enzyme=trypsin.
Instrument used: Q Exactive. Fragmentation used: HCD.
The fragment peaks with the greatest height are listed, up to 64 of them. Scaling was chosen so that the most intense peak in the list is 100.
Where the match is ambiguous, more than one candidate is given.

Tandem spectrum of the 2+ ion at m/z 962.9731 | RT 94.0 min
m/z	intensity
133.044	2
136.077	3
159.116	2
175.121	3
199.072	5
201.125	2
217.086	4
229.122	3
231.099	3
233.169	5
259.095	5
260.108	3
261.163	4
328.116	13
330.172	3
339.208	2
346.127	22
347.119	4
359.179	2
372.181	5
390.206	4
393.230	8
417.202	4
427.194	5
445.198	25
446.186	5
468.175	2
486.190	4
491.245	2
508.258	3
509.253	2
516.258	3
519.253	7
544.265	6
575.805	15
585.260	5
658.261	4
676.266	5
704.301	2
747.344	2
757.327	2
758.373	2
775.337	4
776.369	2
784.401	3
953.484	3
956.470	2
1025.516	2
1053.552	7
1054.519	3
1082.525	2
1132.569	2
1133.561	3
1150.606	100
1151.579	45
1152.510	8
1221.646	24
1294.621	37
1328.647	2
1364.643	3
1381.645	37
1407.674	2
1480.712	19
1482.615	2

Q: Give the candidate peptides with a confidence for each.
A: DTEVVC[Carbamidomethyl]APPTAYIDFAR
P(correct): 0.99

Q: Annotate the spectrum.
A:
ion	m/z
imm. C(cam)	133.044
imm. Y	136.077
y1	175.121
b2-H2O	199.072
internal-EV-CO	201.125
b2	217.086
internal-EV	229.122
internal-TE	231.099
internal-VC[Carbamidomethyl]	260.108
b3-H2O	328.116
internal-TEV	330.172
b3	346.127
internal-VVC[Carbamidomethyl]	359.179
y3	393.230
a4	417.202
b4-H2O	427.194
b4	445.198
y4	508.258
b5	544.265
y10(2+)	575.805
b6	704.301
a7	747.344
b7-H2O	757.327
b7	775.337
y6	784.401
y9	1053.552
y10-H2O	1132.569
y10-NH3	1133.561
y10	1150.606
y11	1221.646
y12-NH3	1364.643
y12	1381.645
y13	1480.712

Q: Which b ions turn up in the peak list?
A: b2, b3, b4, b5, b6 and b7.